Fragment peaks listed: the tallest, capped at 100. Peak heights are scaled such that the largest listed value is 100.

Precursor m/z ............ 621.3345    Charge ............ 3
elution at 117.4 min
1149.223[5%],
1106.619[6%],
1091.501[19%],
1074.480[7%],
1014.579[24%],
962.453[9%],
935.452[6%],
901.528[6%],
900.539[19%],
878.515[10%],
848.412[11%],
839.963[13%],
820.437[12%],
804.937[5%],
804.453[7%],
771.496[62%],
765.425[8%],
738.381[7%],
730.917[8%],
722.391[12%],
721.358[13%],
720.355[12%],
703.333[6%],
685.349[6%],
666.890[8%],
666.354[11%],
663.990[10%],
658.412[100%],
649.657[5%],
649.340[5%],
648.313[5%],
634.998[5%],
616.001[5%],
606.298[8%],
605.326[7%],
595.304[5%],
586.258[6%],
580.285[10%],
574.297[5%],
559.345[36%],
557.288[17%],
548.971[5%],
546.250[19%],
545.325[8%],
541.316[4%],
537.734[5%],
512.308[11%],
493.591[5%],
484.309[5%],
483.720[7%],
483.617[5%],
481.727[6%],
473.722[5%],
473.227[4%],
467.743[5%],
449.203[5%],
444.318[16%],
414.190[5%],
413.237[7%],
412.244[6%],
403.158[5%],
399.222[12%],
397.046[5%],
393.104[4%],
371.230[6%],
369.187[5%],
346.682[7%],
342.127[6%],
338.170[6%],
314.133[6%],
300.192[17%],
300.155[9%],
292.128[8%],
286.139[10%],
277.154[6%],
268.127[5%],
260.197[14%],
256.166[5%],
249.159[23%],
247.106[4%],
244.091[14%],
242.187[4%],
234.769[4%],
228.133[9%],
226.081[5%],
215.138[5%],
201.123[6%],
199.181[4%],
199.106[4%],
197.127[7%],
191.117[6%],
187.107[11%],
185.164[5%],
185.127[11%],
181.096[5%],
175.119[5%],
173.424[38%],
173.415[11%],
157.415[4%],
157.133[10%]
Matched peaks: 260.197 -> y2 +IK | 444.318 -> y4 +AL | 559.345 -> y5 +D | 658.412 -> y6 +V | 771.496 -> y7 +I | 900.539 -> y8 +E | 1014.579 -> y9 +N | 300.192 -> b2 +LK(cm) | 557.288 -> b4 +EQ | 720.355 -> b5 +Y | 848.412 -> b6 +Q | 962.453 -> b7 +N | 481.727 -> b7^2+ | 1091.501 -> b8 +E | 546.250 -> b8^2+ | 242.187 -> y2-H2O | 703.333 -> b5-NH3 | 1074.480 -> b8-NH3 | 537.734 -> b8-NH3^2+ | 157.133 -> int. AL-CO | 185.127 -> int. AL | 226.081 -> int. NE-H2O | 244.091 -> int. NE | 286.139 -> int. VDA | 292.128 -> int. QY | 300.155 -> int. DAL | 399.222 -> int. IVDA | 413.237 -> int. DALI
Ranked matches:
- LK(cm)EQYQNEIVDALIK (0.70)
- another sequence or form (0.30)
Observed mass: 1860.982 Da

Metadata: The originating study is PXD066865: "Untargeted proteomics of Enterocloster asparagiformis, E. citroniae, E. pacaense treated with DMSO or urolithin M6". Sample conditions: material: cell lysate; treatment: vehicle (DMSO); time: 4 h. Proteins were digested with trypsin. Instrument = Orbitrap Fusion.